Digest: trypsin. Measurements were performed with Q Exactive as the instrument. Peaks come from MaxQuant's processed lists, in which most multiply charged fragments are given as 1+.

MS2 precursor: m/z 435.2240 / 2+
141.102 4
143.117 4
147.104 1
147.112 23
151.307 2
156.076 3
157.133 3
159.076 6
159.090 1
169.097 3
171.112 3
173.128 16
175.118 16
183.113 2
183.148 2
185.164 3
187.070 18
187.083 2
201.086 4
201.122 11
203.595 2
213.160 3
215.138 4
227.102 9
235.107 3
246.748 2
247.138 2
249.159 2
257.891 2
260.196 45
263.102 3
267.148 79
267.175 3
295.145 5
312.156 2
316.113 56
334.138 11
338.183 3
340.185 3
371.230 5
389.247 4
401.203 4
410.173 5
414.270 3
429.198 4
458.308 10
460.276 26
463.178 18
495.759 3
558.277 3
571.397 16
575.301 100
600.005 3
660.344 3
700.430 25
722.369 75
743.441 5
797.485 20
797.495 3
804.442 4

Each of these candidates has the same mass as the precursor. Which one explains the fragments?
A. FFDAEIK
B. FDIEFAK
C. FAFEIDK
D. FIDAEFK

Selected: A, FFDAEIK.

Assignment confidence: firm
Peak labels:
mz,ion
147.112,y1
159.076,int(DA-28)
187.070,int(DA)
201.086,int(AE)
235.107,int(FD-28)
260.196,y2
263.102,int(FD)
267.148,a2
295.145,b2
316.113,int(DAE)
334.138,int(FDA)
371.230,y3-18
410.173,b3
429.198,int(DAEI)
460.276,y4
463.178,int(FDAE)
558.277,y5-17
575.301,y5
722.369,y6